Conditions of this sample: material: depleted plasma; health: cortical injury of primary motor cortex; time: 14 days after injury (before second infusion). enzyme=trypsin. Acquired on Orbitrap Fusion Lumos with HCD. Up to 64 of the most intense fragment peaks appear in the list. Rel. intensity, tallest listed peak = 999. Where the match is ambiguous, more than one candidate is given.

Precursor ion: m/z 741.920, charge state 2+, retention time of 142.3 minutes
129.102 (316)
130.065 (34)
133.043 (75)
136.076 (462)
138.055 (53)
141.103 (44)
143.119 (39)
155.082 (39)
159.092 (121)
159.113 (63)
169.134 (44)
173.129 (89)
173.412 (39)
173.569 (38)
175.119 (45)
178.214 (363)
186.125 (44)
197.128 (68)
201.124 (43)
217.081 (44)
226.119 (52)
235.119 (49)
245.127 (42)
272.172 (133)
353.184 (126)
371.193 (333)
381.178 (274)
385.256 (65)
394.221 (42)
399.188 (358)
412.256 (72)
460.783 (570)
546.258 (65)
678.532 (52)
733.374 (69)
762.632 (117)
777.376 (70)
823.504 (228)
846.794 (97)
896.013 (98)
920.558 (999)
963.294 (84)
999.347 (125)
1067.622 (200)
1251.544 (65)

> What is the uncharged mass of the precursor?
Multiplying (m/z − 1.00728) by 2 gives a neutral mass of 1481.825 Da.

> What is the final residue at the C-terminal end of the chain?
The residue is arginine (R).

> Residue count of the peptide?
13 residues long.

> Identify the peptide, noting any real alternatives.
QTSVFPPEVILPR
Confidence: 0.99

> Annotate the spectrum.
| m/z | ion |
|---|---|
| 175.119 | y1 |
| 245.127 | internal FP |
| 272.172 | y2 |
| 385.256 | y3 |
| 399.188 | b4-NH3 |
| 412.256 | y7²⁺ |
| 460.783 | y8²⁺ |
| 546.258 | b5-NH3 |
| 823.504 | y7 |
| 920.558 | y8 |
| 1067.622 | y9 |

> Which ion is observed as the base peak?
What appears at m/z 920.558 is y8, namely the last 8 residues (PPEVILPR), charge 1+.